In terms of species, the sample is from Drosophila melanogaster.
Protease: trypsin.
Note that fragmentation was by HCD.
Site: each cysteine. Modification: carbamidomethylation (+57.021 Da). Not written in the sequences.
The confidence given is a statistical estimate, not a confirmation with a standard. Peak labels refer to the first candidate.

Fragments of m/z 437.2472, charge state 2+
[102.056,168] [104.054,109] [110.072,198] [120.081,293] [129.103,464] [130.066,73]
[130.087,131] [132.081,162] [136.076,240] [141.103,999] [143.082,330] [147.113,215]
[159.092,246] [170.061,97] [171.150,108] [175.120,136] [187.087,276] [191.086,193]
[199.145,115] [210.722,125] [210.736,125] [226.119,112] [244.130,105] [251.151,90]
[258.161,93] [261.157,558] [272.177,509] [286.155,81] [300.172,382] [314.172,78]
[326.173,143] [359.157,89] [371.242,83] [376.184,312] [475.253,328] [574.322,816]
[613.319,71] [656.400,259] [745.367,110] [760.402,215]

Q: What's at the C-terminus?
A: Lysine (K)

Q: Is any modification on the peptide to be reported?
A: None to report.

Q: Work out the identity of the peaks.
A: y1 +K = 147.113, y2 +N = 261.157, y3 +D = 376.184, y4 +V = 475.253, y5 +V = 574.322, y6 +W = 760.402, b2 +LW = 300.172, y1-H2O = 129.103, y1-NH3 = 130.087, y2-NH3 = 244.130, y3-NH3 = 359.157, a2 = 272.177, a3 = 371.242, int. VV-CO = 171.150, int. VV = 199.145, int. WV-CO = 258.161, int. WV = 286.155, int. VVD = 314.172, immonium W = 159.092

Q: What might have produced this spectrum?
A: LWVVDNK (99%)

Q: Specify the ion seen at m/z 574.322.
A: m/z 574.322 is identified as y5, representing the last 5 residues (VVDNK), charge 1+.

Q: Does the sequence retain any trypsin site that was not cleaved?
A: No missed sites.

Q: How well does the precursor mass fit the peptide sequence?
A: The computed m/z is 437.2451; the error is therefore +4.9 ppm.